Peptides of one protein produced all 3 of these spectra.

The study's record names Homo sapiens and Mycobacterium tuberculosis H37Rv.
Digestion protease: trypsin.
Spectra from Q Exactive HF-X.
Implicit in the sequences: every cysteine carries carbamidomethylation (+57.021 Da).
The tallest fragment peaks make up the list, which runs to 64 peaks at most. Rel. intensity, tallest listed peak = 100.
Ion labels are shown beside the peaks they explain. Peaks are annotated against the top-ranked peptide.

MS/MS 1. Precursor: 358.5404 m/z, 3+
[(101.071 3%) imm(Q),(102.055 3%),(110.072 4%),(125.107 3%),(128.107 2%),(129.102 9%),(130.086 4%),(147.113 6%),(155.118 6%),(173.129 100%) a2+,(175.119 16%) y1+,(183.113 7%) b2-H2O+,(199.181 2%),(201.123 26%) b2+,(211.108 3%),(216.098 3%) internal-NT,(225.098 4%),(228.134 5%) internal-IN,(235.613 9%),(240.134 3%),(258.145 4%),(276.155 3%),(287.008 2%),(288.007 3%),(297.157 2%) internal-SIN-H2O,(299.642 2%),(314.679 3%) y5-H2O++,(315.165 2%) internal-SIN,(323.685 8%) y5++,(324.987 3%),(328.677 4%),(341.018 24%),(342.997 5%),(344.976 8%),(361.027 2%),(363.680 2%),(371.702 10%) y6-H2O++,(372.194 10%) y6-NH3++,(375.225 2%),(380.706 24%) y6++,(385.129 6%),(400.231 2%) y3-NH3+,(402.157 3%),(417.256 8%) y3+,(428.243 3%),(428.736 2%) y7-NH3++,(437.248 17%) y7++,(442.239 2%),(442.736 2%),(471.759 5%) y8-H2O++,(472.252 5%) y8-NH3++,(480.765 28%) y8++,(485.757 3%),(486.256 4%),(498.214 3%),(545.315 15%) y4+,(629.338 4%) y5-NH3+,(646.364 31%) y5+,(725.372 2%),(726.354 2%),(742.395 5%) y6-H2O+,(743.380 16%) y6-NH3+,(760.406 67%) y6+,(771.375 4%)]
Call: LSINTQNKR
P(correct): 99%

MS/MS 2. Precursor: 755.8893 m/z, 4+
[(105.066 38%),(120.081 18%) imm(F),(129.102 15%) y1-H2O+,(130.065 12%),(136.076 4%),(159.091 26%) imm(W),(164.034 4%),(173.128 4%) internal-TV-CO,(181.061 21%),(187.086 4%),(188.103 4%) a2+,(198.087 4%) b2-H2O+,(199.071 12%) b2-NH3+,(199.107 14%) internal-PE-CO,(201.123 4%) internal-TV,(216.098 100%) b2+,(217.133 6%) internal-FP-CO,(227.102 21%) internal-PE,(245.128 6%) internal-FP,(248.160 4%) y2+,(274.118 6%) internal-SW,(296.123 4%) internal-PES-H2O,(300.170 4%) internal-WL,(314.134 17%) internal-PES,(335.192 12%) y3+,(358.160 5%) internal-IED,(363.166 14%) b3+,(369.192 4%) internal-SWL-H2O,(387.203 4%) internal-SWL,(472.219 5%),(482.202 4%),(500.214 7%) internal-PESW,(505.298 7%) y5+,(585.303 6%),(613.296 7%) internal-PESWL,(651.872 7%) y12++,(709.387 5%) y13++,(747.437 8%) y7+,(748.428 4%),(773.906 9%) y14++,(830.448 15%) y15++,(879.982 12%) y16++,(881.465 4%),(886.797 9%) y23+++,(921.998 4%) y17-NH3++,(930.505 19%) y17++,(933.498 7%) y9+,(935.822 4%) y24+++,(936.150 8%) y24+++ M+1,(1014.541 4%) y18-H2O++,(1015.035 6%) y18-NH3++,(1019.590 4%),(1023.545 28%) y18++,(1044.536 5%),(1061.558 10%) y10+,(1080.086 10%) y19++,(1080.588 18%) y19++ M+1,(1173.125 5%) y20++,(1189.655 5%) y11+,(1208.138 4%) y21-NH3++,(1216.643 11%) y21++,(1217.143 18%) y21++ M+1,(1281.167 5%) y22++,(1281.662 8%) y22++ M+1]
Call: SQFPESWLWTVIEDLKQADKNGISTK
P(correct): 99%

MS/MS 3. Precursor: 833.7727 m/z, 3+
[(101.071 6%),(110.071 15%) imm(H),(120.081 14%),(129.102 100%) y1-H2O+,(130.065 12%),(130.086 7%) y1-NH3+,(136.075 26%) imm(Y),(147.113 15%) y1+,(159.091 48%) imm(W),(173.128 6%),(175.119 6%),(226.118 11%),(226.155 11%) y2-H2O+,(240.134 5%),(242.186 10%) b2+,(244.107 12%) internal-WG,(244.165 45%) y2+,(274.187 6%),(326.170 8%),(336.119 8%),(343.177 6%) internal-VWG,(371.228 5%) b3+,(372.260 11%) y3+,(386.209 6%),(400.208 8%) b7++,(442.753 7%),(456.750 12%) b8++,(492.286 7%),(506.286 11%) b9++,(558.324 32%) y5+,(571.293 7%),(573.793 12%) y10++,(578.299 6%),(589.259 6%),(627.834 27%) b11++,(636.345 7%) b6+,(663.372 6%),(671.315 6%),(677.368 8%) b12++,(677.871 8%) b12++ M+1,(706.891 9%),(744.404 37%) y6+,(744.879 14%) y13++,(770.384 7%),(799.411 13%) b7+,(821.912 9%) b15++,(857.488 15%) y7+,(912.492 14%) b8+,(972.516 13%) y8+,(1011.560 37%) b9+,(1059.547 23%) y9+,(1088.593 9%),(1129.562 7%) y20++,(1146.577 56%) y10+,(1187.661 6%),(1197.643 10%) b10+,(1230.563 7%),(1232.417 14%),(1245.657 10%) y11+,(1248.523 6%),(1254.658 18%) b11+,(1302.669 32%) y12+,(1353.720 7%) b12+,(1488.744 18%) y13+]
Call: LKEGAHYLVWGVSSDLWGEKPK
P(correct): 99%

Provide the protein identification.
Complement C3 (C3, Q2UVX4, Bos taurus).